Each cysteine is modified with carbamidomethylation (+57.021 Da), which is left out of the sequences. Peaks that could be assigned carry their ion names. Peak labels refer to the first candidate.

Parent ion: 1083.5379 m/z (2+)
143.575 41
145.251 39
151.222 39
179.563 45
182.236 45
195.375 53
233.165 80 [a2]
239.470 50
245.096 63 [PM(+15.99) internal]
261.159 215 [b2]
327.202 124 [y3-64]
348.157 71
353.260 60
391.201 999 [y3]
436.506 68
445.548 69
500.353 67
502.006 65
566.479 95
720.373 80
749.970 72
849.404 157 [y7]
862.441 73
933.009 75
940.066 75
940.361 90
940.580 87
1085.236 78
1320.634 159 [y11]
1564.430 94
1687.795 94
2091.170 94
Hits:
1. LFLNETQTQEITEDIPM(+15.99)K: 0.60
Observed mass: 2165.061 Da

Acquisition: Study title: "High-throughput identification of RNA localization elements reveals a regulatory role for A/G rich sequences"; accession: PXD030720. The origin of the sample is Mus musculus. The study identifies RNA sequence elements in mouse 3′ UTRs that direct transcripts to neurites, using a massively parallel reporter assay in neuronal cell lines. Proteins binding the identified localization elements were found by pull-down with desthiobiotinylated RNA probes from lysates of differentiated CAD or N2a cells, followed by LC-MS/MS. Sample conditions: material: RNA pull-down eluate from differentiated neuronal cell lysate; extract: desthiobiotinylated RNA affinity purification. Proteins were cut into peptides with trypsin. Analysis was carried out on Q Exactive HF. Processing: isotope clusters collapsed and converted to charge 1; other peaks left as measured.